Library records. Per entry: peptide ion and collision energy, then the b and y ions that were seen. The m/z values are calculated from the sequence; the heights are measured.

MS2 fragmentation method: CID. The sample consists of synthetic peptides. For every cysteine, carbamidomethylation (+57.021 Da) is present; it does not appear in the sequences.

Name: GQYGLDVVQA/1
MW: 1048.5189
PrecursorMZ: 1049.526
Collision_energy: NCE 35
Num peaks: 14
317.182 1 y3
349.151 1 b3
406.172 1 b4
416.250 1 y4
519.256 4 b5
531.277 5 y5
634.283 9 b6
644.361 2 y6
701.383 6 y7
733.352 50 b7
832.420 100 b8
864.446 18 y8
960.479 73 b9
992.505 1 y9

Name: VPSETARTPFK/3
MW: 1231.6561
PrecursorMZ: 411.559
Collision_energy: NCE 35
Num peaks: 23
147.113 1 y1
197.128 3 b2
284.160 1 b3
294.181 1 y2
324.695 1 y5++
360.214 1 y6++
371.198 1 b7++
391.234 1 y3
421.722 1 b8++
470.248 1 b9++
475.259 1 y8++
492.282 1 y4
518.775 37 y9++
543.783 3 b10++
567.301 100 y10++
585.288 1 b6
648.383 1 y5
719.420 1 y6
741.389 1 b7
820.468 1 y7
842.437 1 b8
949.510 1 y8
1036.542 1 y9

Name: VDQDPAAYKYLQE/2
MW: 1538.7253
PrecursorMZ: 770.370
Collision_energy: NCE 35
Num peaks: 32
215.103 1 b2
276.119 10 y2
343.161 6 b3
389.203 3 y3
422.216 2 y6++
457.735 1 y7++
458.188 34 b4
493.253 1 y8++
541.779 6 y9++
552.266 9 y4
555.241 3 b5
576.272 2 b10++
599.293 2 y10++
626.278 14 b6
632.814 12 b11++
663.322 27 y11++
680.361 50 y5
696.843 52 b12++
697.315 86 b7
720.836 8 y12++
843.425 44 y6
860.378 49 b8
914.462 17 y7
985.499 7 y8
988.473 10 b9
1082.552 100 y9
1151.537 14 b10
1197.579 13 y10
1264.621 62 b11
1325.637 1 y11
1392.679 2 b12
1440.664 1 y12

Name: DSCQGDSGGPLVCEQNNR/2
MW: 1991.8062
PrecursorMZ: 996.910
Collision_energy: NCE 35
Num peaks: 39
289.162 1 y2
363.097 1 b3
403.205 3 y3
491.155 1 b4
531.263 6 y4
548.177 2 b5
565.275 1 y9++
593.785 1 y10++
622.296 1 y11++
660.306 11 y5
663.204 5 b6
665.812 1 y12++
723.326 1 y13++
750.236 4 b7
751.836 1 y14++
807.257 6 b8
815.866 7 y15++
820.337 100 y6
864.279 9 b9
895.881 11 y16++
919.405 22 y7
939.397 4 y17++
961.332 1 b10
1032.489 1 y8
1074.416 10 b11
1129.542 20 y9
1173.484 48 b12
1186.563 13 y10
1243.585 17 y11
1330.617 18 y12
1333.515 6 b13
1445.644 4 y13
1462.557 4 b14
1502.665 10 y14
1590.616 4 b15
1630.724 1 y15
1704.659 2 b16
1790.755 1 y16
1818.702 2 b17

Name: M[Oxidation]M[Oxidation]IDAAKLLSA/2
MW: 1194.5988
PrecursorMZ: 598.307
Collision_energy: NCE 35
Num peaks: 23
177.087 22 y2
290.171 12 y3
295.078 51 b2
337.216 1 y7++
397.183 4 b7++
403.255 10 y4
408.162 43 b3
453.725 50 b8++
510.267 95 b9++
523.189 29 b4
524.789 2 y10++
531.350 51 y5
553.783 81 b10++
602.387 2 y6
665.263 81 b6
673.424 22 y7
788.451 73 y8
793.358 27 b7
901.535 65 y9
906.442 49 b8
1019.526 100 b9
1048.571 1 y10
1106.558 1 b10

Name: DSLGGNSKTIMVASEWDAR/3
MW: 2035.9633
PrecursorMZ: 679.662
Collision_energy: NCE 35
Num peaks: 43
203.066 1 b2
246.156 23 y2
274.135 2 y4++
316.150 2 b3
338.656 4 y5++
361.183 17 y3
373.172 3 b4
380.185 3 b8++
382.172 3 y6++
430.193 9 b5
467.225 10 y8++
487.251 12 b10++
532.745 15 y9++
544.236 16 b6
547.262 79 y4
552.771 38 b11++
589.287 14 y10++
602.306 69 b12++
631.268 20 b7
637.824 100 b13++
639.811 12 y11++
703.858 3 y12++
745.861 47 b15++
747.375 15 y13++
759.363 10 b8
763.337 79 y6
804.396 11 y14++
832.907 19 y15++
834.374 49 y7
838.901 20 b16++
860.411 16 b9
861.417 13 y16++
917.959 15 y17++
931.933 24 b18++
933.442 22 y8
961.475 24 y18++
973.495 15 b10
1064.483 14 y9
1104.535 14 b11
1177.567 1 y10
1203.604 9 b12
1274.641 2 b13
1490.716 1 b15

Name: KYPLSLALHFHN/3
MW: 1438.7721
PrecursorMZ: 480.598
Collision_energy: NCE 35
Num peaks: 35
195.113 1 b3++
209.098 1 y3++
270.120 3 y2
277.627 5 y4++
292.166 9 b2
295.171 1 b5++
334.169 5 y5++
351.713 1 b6++
369.688 4 y6++
387.231 3 b7++
389.218 1 b3
417.188 11 y3
426.230 2 y7++
443.773 3 b8++
469.746 9 y8++
502.302 1 b4
512.303 6 b9++
526.288 4 y9++
554.247 16 y4
574.814 100 y10++
585.837 2 b10++
589.334 4 b5
654.367 8 b11++
656.346 47 y11++
667.331 9 y5
702.419 4 b6
738.368 7 y6
773.456 6 b7
851.452 2 y7
886.540 2 b8
938.484 5 y8
1023.599 1 b9
1051.568 1 y9
1148.621 1 y10
1170.667 1 b10

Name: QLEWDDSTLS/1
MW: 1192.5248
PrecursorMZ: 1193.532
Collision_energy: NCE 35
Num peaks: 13
371.193 2 b3
407.214 1 y4
522.241 1 y5
557.272 4 b4
637.268 5 y6
672.299 10 b5
787.326 17 b6
823.347 14 y7
874.358 8 b7
952.389 6 y8
975.405 23 b8
1065.474 1 y9
1088.490 100 b9

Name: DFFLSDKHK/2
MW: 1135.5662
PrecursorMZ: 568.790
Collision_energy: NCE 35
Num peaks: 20
263.103 52 b2
264.150 5 y4++
284.172 54 y2
307.666 1 y5++
364.208 5 y6++
410.171 100 b3
412.267 65 y3
427.208 1 b7++
437.743 60 y7++
495.738 12 b8++
511.277 95 y8++
523.255 44 b4
527.294 20 y4
610.287 16 b5
614.326 97 y5
725.314 40 b6
727.410 84 y6
853.409 23 b7
874.478 47 y7
990.468 15 b8

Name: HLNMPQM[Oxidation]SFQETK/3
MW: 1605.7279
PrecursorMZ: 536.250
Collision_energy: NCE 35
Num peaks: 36
183.100 1 b3++
189.105 1 y3++
248.160 9 y2
251.150 2 b2
253.134 1 y4++
297.147 4 b5++
326.669 3 y5++
361.176 27 b6++
365.193 5 b3
370.185 6 y6++
377.203 11 y3
434.694 100 b7++
443.702 20 y7++
478.210 26 b8++
496.234 62 b4
505.262 23 y4
507.732 40 y8++
551.744 12 b9++
556.258 34 y9++
593.286 4 b5
615.773 11 b10++
621.778 5 y10++
652.330 23 y5
678.800 2 y11++
680.295 22 b11++
721.345 24 b6
730.818 24 b12++
735.342 2 y12++
739.362 74 y6
868.380 17 b7
886.398 31 y7
955.412 3 b8
1014.456 2 y8
1102.481 1 b9
1111.509 1 y9
1230.539 1 b10

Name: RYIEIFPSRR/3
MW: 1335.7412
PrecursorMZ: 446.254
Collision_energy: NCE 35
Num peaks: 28
166.114 1 y2++
175.119 18 y1
209.630 1 y3++
217.132 1 b3++
258.156 49 y4++
281.653 1 b4++
320.172 1 b2
331.690 24 y5++
338.195 1 b5++
388.232 100 y6++
411.729 1 b6++
418.252 7 y3
433.256 7 b3
452.754 1 y7++
460.255 1 b7++
509.296 8 y8++
515.305 65 y4
562.298 75 b4
581.822 12 b9++
590.827 29 y9++
662.373 5 y5
675.382 61 b5
775.457 1 y6
822.451 14 b6
904.500 1 y7
919.504 1 b7
1006.536 1 b8
1017.584 1 y8

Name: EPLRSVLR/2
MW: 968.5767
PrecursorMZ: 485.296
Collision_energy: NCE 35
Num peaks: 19
175.119 5 y1
227.103 1 b2
237.655 1 y4++
288.203 1 y2
315.706 1 y5++
340.187 1 b3
341.698 1 b6++
372.248 2 y6++
387.271 1 y3
398.240 1 b7++
420.774 100 y7++
474.303 5 y4
496.288 1 b4
583.320 1 b5
630.405 1 y5
682.388 1 b6
743.489 1 y6
795.472 7 b7
840.541 1 y7

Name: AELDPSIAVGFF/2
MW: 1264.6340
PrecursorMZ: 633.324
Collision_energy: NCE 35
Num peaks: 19
201.087 5 b2
313.155 9 y2
314.171 3 b3
370.176 18 y3
429.198 27 b4
469.245 13 y4
526.251 2 b5
540.282 85 y5
613.283 6 b6
653.366 4 y6
726.367 100 b7
740.398 3 y7
797.404 16 b8
837.451 42 y8
896.472 45 b9
952.477 7 y9
953.494 12 b10
1065.562 1 y10
1100.562 18 b11